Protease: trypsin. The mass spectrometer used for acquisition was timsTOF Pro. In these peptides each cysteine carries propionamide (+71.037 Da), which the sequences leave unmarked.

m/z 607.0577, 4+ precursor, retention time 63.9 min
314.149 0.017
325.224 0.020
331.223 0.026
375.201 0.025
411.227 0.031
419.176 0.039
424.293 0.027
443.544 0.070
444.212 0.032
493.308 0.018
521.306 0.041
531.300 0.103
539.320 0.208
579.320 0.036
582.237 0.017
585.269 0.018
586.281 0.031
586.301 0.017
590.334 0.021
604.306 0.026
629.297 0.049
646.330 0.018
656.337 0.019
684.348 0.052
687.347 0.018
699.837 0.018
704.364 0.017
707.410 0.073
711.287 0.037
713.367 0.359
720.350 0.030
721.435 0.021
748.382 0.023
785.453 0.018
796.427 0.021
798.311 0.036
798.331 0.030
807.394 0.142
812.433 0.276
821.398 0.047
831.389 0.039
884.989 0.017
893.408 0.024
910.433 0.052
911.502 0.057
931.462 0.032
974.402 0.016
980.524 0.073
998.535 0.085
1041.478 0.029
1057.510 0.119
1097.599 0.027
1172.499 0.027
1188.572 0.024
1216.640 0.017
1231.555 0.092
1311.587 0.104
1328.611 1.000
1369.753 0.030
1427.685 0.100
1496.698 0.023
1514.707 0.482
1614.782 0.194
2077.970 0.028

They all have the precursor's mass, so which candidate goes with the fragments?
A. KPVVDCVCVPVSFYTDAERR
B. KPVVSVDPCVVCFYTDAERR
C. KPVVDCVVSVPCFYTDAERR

Select C (KPVVDCVVSVPCFYTDAERR).

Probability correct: 99%
Matched peaks: y10 1328.611, y12 1514.707, b6 713.367, b7 812.433, b5 539.320, y13^2 807.394, y8 1057.510, y10-17 1311.587, y4 531.300, y11 1427.685, y9 1231.555, b9 998.535, b9-18 980.524, y10^3 443.544, b8 911.502, y7 910.433, y5-17 629.297, b5-18 521.306, internal PCF 419.176, internal PCFYTD 798.311, internal PVVD 411.227, b18-17 2077.970, b4 424.293, b10 1097.599, y2 331.223, y7-17 893.408, y12-18 1496.698, b3 325.224, y5 646.330, internal PVVDC 585.269, internal PCFY 582.237